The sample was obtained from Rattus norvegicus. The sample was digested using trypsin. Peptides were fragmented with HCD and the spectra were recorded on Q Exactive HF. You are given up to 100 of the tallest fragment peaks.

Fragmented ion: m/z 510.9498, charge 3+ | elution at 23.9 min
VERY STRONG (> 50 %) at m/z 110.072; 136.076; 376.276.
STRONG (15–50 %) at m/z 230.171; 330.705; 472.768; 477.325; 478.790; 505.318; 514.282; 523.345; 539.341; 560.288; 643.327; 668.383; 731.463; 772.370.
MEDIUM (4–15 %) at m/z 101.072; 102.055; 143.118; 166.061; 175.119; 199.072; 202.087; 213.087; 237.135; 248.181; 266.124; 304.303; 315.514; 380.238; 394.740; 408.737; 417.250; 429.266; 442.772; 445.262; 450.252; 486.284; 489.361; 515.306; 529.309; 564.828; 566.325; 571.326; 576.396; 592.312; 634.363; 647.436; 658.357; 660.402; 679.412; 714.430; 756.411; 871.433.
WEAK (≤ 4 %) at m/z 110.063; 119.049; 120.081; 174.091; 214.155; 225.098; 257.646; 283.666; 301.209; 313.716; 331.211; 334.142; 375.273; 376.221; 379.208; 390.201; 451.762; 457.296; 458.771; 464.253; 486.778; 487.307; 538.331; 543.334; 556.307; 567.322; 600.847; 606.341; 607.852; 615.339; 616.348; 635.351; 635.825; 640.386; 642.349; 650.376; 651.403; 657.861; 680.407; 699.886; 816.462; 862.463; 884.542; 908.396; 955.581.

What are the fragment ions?
101.072: Q immonium | 110.072: H immonium | 120.081: F immonium | 230.171: whole tag | 330.705: y3++ | 376.276: y1 | 380.238: y4++ | 445.262: b2 | 486.284: y6++ | 523.345: y2 | 560.288: b3 | 660.402: y3 | 772.370: b5 | 871.433: b6

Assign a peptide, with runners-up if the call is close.
#1 [TMT6plex]-SQDPDVHFK[TMT6plex] | very strong, 99%